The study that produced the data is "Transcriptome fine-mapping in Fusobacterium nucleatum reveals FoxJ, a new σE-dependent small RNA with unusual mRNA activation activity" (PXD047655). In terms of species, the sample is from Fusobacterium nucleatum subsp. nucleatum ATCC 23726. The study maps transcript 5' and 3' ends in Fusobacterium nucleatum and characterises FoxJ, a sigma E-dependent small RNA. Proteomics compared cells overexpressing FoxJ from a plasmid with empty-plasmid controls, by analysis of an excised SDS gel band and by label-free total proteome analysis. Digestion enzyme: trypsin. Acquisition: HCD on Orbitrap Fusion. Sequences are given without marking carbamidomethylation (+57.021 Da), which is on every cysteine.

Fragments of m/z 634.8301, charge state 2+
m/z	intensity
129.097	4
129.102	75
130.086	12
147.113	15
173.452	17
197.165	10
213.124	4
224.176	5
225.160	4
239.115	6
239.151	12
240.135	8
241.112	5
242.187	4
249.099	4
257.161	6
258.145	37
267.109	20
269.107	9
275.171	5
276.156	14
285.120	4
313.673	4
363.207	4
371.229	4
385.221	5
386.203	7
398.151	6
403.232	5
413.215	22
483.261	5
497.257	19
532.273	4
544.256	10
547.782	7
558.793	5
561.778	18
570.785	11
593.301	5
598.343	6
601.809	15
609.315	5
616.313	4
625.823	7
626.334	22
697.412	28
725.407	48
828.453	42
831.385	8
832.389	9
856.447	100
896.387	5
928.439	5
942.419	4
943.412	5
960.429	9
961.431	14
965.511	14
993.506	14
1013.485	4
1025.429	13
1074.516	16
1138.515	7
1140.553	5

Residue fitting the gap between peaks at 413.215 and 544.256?
The match is methionine (M): gap 131.041, residue mass 131.040.

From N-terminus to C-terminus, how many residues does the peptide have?
11 residues.

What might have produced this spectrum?
VRNANAVMHEK
Est. probability: 99%

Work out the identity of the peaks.
129.102 is y(1)-H2O | 130.086 is y(1)-NH3 | 147.113 is y(1) | 239.115 is HE-CO internal | 239.151 is b(2)-NH3 | 241.112 is MH-CO internal | 249.099 is HE-H2O internal | 258.145 is y(2)-H2O | 267.109 is HE internal | 269.107 is MH internal | 276.156 is y(2) | 313.673 is b(6)++ | 363.207 is b(7)++ | 398.151 is MHE internal | 413.215 is y(3) | 497.257 is b(9)++ | 544.256 is y(4) | 561.778 is b(10)++ | 598.343 is a(6) | 609.315 is b(6)-NH3 | 625.823 is p-H2O++ | 626.334 is b(6) | 697.412 is a(7) | 725.407 is b(7) | 828.453 is a(8) | 856.447 is b(8) | 965.511 is a(9) | 993.506 is b(9) | 1013.485 is y(9)

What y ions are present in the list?
y1, y2, y3, y4 and y9.

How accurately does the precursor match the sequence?
With a calculated m/z of 634.8300, the error comes to +0.1 ppm.

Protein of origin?
Small ribosomal subunit protein uS8 (rpsH, Q8RIH0), residues 14 to 24.

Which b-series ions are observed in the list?
b6, b7, b8, b9 and b10.